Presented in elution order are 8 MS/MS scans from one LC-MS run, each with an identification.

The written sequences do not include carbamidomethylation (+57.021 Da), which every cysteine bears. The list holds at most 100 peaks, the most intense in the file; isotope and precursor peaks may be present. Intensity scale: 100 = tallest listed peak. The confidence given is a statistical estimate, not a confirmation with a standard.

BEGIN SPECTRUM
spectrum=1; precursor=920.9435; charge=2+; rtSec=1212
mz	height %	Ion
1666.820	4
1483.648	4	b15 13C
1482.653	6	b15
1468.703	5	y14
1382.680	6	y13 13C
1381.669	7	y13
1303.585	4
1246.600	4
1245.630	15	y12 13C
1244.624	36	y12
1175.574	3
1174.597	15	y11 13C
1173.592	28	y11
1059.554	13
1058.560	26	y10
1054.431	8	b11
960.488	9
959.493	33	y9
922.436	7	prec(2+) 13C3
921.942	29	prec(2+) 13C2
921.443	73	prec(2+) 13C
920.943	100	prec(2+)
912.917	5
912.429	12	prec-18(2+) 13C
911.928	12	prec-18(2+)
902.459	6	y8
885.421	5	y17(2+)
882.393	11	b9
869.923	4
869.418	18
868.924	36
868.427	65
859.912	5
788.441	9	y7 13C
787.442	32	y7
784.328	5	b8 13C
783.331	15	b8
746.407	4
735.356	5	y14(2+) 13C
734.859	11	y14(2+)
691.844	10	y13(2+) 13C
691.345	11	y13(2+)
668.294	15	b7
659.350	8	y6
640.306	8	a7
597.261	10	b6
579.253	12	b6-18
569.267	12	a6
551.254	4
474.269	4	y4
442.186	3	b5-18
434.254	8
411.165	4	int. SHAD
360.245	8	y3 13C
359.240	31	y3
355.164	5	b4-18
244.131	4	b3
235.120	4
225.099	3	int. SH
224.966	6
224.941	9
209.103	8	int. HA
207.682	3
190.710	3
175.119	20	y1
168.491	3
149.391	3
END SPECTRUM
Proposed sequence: AATESHADVGDKANDAIR
Match confidence: 0.99
Modifications: none
Error: +0.7 ppm
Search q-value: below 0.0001

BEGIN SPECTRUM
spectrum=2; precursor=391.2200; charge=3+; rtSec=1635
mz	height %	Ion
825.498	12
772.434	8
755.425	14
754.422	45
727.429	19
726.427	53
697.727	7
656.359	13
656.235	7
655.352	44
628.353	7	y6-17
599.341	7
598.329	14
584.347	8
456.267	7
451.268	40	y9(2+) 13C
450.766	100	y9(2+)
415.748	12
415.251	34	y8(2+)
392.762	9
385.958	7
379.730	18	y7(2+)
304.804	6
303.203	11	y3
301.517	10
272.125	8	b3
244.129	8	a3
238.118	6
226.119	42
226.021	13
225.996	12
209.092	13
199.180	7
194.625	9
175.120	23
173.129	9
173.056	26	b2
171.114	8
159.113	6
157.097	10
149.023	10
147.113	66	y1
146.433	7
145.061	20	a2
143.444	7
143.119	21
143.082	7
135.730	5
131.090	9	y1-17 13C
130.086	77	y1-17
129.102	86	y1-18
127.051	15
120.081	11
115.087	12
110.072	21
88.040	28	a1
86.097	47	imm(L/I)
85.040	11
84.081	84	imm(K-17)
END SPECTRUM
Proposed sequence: DGVAALRGEGVK
Match confidence: 0.99
Modifications: none
Error: +2.1 ppm
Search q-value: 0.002

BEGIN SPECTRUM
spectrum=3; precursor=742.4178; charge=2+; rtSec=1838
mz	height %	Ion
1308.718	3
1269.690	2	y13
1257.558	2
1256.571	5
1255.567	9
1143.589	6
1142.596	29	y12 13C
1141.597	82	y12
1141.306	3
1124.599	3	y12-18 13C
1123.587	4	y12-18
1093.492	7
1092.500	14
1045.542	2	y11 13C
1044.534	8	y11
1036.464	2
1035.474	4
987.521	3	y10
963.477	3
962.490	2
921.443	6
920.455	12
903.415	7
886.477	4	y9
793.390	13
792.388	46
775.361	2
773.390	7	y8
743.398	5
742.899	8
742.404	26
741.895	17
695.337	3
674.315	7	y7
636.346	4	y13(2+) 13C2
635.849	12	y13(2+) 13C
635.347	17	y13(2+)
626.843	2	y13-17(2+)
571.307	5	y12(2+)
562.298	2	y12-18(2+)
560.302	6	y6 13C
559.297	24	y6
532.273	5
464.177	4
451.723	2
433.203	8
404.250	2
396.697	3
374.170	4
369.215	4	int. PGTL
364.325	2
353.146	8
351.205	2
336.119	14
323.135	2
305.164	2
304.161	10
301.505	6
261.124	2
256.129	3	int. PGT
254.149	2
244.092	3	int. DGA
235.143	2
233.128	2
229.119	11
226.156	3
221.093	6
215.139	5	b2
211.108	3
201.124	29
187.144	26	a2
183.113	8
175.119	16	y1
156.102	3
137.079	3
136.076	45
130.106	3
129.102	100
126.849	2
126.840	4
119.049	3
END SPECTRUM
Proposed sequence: TIKPGTLVDGAAGQR
Match confidence: 0.99
Modifications: none
Error: +3.8 ppm
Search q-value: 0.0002
Apparently also in the isolation window: EVYGDQPYVEER (2+, m/z 742.34): b2 229.12, y2 304.16, y3 433.20, y4 532.27, y5 695.34, y6 792.39, y8 1035.47, y9 1092.50, y10 1255.57

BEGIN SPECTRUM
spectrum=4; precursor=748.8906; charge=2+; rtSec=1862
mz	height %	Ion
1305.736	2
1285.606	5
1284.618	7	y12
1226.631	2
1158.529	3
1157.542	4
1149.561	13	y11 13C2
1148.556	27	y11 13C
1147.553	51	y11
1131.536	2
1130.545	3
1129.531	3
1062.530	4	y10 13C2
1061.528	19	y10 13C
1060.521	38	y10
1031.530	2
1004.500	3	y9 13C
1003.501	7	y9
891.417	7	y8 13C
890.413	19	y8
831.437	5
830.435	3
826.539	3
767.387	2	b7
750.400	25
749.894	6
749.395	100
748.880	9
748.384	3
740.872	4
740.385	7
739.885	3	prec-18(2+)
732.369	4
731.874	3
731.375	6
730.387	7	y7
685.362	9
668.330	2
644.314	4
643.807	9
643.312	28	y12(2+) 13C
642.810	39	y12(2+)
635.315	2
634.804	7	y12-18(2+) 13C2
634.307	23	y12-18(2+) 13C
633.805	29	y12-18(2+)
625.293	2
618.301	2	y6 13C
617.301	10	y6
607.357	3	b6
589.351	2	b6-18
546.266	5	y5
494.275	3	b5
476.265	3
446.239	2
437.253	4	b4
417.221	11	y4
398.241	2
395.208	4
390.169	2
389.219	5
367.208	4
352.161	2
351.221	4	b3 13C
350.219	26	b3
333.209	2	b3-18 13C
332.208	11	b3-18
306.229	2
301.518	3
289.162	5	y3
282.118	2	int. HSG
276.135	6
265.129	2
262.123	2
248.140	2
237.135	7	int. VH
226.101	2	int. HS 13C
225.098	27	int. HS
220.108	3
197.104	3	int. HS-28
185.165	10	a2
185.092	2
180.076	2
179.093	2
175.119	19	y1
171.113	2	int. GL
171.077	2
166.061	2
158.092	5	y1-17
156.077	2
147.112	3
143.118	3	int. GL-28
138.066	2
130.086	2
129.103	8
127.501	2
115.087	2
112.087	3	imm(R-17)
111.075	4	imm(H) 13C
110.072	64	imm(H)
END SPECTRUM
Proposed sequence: LVHSGLCLAEQGGR
Match confidence: 0.99
Modifications: only the fixed ones
Error: +6.7 ppm
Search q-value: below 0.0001

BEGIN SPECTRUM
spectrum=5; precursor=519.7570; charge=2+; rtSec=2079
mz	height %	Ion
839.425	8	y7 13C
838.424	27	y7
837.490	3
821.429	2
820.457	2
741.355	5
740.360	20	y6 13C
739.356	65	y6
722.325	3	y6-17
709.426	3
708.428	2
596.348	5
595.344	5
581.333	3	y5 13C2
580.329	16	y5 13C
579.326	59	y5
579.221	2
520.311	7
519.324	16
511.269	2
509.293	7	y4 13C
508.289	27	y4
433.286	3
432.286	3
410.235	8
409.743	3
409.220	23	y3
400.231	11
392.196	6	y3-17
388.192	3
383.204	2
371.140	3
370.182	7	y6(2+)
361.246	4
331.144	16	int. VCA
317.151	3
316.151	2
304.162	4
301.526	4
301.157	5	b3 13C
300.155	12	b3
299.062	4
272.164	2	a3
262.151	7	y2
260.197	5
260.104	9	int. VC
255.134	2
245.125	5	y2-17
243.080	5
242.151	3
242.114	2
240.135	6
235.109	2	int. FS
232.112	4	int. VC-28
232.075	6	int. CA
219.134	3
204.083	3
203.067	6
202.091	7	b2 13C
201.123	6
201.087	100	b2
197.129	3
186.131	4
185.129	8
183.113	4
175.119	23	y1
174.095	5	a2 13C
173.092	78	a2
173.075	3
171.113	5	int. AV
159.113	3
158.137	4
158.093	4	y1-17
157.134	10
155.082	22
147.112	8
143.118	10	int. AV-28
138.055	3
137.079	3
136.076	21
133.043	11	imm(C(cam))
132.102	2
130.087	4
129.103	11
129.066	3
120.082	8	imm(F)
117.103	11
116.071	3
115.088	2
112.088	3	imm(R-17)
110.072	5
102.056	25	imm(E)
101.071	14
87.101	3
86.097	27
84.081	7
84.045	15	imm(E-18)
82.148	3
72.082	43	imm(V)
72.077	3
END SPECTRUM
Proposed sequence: AEVCAVFSR
Match confidence: 0.99
Modifications: only the fixed ones
Error: +2.9 ppm
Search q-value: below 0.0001
Apparently also in the isolation window: AEQLYATLK (2+, m/z 518.79): y1 147.11, y2 260.20, y3 361.25, y4 432.29, y5 595.34, y6 708.43

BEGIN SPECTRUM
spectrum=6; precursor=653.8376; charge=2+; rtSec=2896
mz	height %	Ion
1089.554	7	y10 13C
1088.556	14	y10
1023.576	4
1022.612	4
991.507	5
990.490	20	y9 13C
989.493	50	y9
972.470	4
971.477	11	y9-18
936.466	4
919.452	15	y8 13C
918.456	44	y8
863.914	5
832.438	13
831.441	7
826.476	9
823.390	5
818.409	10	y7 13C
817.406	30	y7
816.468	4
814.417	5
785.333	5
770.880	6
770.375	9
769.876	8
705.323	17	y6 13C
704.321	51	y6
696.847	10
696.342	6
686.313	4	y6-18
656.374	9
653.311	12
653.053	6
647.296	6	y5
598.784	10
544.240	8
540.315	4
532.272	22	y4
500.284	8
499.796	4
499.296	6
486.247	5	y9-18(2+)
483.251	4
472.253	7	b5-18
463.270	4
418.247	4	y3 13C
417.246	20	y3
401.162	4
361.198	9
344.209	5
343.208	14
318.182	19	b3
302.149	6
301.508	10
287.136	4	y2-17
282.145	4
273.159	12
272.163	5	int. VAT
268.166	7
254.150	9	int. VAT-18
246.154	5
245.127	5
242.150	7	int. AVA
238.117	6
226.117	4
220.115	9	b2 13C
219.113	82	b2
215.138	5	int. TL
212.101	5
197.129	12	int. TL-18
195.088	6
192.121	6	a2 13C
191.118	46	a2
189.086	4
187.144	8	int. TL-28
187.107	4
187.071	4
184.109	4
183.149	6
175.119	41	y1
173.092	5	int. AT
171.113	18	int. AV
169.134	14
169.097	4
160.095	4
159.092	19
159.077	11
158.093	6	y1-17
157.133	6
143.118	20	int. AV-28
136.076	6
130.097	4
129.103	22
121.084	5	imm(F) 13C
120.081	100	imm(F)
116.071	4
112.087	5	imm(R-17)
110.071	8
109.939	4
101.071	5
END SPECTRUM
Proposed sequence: FAVATLGDDLER
Match confidence: 0.99
Modifications: none
Error: +3.2 ppm
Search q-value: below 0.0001
Organism: Streptomyces peucetius

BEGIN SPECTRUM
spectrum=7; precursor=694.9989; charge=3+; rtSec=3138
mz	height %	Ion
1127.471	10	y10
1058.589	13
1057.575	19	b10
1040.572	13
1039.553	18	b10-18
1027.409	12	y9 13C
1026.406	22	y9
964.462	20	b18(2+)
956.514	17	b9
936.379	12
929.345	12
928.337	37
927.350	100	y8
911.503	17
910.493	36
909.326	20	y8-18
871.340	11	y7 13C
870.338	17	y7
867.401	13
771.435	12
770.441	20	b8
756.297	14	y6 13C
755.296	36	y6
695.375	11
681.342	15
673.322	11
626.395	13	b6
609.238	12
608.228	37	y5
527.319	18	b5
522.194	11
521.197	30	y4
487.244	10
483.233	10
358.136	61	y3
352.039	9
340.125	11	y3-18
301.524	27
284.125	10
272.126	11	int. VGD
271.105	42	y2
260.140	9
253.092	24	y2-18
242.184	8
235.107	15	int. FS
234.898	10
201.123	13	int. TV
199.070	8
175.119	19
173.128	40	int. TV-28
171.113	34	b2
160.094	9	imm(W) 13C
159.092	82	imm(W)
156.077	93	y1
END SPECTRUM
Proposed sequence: VAIKDVSGWTVGDFSYSDH
Match confidence: 0.99
Modifications: none
Error: +2.6 ppm
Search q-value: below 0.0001

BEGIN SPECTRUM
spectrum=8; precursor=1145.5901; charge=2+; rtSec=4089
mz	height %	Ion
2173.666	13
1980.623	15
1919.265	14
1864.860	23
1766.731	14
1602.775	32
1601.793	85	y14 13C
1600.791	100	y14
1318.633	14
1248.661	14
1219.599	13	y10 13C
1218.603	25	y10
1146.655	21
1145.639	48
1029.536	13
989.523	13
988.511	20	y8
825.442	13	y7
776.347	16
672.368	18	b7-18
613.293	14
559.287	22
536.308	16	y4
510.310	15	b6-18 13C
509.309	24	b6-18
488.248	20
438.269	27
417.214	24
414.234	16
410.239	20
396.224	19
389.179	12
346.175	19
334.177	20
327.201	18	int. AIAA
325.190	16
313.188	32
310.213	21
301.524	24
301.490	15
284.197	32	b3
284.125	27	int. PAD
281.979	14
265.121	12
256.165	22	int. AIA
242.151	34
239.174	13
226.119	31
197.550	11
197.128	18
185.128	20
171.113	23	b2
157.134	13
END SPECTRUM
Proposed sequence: VAIAATYPADVTEYFAAFLEK
Match confidence: 0.90
Modifications: none
Error: +3.8 ppm
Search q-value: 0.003

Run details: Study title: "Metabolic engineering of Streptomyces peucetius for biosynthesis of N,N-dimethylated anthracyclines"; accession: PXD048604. The sample was sourced from Streptomyces peucetius subsp. caesius. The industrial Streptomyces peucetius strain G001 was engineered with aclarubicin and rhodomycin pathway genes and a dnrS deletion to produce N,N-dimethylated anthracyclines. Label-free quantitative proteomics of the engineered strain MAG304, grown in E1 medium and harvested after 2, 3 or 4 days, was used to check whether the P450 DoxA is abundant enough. The proteins were cleaved with trypsin. For these measurements the instrument was Q Exactive HF and fragmentation was done by HCD.